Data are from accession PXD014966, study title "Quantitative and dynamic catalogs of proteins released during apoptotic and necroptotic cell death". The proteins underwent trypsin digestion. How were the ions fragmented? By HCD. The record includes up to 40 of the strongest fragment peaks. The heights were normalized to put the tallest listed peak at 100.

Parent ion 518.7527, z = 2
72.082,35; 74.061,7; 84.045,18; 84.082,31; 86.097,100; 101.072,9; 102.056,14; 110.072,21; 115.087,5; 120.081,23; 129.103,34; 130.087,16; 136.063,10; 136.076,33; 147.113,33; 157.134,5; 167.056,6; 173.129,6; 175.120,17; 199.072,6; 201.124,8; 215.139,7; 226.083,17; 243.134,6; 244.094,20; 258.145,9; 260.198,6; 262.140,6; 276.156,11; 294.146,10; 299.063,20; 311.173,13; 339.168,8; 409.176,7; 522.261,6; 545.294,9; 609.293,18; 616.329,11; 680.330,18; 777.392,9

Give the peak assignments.
- 147.113: y1
- 262.140: y2
- 409.176: y3
- 522.261: y4
- 609.293: y5
- 680.330: y6
- 244.094: b2
- 129.103: y1-H2O
- 130.087: y1-NH3
- 545.294: y5-CH4SO
- 616.329: y6-CH4SO
- 226.083: b2-H2O
- 339.168: b3-H2O
- 102.056: a1
- 173.129: internal-SL-CO
- 201.124: internal-SL
- 84.045: E-H2O immonium
- 84.082: K-NH3 immonium
- 86.097: L/I immonium

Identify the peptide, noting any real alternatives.
ENIASLM(ox)DK (99%)

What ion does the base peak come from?
m/z 86.097 is identified as L/I immonium, representing the immonium ion of leucine or isoleucine.

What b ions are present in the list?
b2.

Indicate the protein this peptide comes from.
Serine/threonine-protein kinase VRK1 (VRK1, Q99986), residues 280 to 288.